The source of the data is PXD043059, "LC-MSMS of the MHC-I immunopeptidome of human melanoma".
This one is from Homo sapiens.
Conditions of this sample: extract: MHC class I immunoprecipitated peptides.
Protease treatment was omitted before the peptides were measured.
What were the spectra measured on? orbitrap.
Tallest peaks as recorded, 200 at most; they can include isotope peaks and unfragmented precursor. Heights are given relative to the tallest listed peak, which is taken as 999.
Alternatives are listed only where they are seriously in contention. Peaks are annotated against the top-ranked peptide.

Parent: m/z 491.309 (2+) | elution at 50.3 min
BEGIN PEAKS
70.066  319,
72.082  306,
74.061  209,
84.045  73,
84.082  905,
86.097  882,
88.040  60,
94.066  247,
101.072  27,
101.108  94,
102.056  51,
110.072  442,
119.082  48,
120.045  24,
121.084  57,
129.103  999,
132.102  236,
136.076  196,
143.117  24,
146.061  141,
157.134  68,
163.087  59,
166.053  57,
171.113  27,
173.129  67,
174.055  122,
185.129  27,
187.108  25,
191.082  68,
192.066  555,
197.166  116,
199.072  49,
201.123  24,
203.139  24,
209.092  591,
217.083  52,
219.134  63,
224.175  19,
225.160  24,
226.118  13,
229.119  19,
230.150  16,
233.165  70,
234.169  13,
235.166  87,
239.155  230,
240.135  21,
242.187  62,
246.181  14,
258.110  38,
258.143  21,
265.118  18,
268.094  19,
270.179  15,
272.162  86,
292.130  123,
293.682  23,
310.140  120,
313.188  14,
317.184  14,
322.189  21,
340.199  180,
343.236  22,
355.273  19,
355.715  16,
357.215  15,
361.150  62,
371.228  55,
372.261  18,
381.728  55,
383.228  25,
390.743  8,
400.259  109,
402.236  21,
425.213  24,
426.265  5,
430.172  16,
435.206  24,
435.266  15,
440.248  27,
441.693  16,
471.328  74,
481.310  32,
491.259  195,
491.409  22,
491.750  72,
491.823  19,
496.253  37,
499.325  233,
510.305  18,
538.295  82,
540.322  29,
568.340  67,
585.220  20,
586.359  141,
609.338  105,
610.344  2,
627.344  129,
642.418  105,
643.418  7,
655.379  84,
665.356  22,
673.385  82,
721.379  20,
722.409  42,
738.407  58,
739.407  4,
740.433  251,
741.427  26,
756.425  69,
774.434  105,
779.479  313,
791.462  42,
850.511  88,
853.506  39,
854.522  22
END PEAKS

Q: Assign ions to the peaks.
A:
ion	m/z
y1	132.102
y2	203.139
y3	340.199
y5	540.322
y6	627.344
y7	740.433
y8	853.506
b2	242.187
b3	355.273
b6	642.418
b7	779.479
b8	850.511
y2-H2O	185.129
y3-H2O	322.189
y6-H2O	609.338
y7-H2O	722.409
b2-H2O	224.175
b2-NH3	225.160
b7-NH3^2+	381.728
a1	101.108
internal-SSIH	425.213
K-NH3 immonium	84.082
L/I immonium	86.097
H immonium	110.072
y6-H2O isotope	610.344
b6 isotope	643.418

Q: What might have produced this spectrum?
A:
1) KIISSIHAI: very strong, 99%

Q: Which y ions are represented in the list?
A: y1, y2, y3, y5, y6, y7 and y8.

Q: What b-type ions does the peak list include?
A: b2, b3, b6, b7 and b8.

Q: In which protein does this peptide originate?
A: Olfactory receptor 7A5 (OR7A5, Q15622), residues 220 to 228.